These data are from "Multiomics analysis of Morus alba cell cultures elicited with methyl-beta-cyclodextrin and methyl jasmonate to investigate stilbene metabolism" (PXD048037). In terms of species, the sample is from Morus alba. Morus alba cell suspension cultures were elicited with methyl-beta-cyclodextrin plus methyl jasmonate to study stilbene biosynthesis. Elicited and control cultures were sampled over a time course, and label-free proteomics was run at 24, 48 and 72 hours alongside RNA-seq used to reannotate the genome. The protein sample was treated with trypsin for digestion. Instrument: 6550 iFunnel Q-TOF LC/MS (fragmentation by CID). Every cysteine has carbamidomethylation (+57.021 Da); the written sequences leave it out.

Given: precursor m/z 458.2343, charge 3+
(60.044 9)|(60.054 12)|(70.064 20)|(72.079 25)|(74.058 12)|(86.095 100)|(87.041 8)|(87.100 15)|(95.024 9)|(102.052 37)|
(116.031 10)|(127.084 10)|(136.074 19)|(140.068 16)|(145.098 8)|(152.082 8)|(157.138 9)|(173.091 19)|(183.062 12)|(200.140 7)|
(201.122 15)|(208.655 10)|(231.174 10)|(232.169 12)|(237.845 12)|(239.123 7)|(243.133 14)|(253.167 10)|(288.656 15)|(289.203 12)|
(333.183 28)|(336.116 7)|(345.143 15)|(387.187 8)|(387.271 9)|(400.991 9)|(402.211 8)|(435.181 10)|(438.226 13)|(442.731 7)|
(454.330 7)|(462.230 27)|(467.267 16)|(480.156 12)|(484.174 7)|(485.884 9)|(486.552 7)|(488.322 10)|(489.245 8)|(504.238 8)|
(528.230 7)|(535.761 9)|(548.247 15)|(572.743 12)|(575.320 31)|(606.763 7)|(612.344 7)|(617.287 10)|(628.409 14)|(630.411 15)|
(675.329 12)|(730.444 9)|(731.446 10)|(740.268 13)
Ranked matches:
#1 TVEAFSYLETGR (prob. 90%)
Molecular formula: C61H93N15O21 | Calculated mass: 1371.6670 Da | Precursor mass error: +10.2 ppm | Intensity explained: 32% | Backbone bonds with an ion: 4 of 11 | Order taken from the database: T1-V2, E3-Y7, T10-R12
Peak identities: 333.183: y3, 462.230: y4, 575.320: y5, 201.122: b2, 617.287: b6-H2O, 60.044: immonium S, 72.079: immonium V, 86.095: immonium L/I, 136.074: immonium Y, 87.100: immonium L/I isotope